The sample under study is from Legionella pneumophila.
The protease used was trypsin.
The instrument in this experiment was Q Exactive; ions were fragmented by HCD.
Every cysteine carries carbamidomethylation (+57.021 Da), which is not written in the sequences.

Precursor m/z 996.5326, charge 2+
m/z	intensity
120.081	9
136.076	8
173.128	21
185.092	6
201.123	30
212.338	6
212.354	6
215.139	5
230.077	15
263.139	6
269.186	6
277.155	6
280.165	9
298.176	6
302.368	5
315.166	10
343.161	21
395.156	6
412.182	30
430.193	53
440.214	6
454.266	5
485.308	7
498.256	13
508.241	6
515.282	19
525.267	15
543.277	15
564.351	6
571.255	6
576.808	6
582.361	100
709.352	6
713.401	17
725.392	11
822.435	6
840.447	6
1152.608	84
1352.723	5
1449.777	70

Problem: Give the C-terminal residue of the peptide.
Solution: K (lysine).

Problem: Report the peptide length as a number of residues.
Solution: The peptide is 18 residues long.

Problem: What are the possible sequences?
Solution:
#1 SINDLPSIPNEVMPPQLK | secure, 99%

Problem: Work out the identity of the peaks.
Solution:
y5 582.361
y10 1152.608
y13 1449.777
b4 430.193
b4-H2O 412.182
b2 201.123
internal IND 343.161
a2 173.128
a5 515.282
y6 713.401
b5-H2O 525.267
b5 543.277
internal ND 230.077
y13^2 725.392
b3 315.166
internal LPS-H2O 280.165
y4 485.308
internal LPS 298.176
internal PNEVM 571.255
b8-H2O 822.435
b7-H2O 709.352
b8 840.447
y10^2 576.808
internal PS 185.092
internal NDLP 440.214
y12 1352.723

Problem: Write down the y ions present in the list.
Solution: y4, y5, y6, y10, y12 and y13.

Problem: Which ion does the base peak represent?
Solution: For m/z 582.361, the assignment is y5: the last 5 residues (PPQLK), charge 1+.

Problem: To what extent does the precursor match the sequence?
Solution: Expected m/z 996.5272; deviation +5.5 ppm.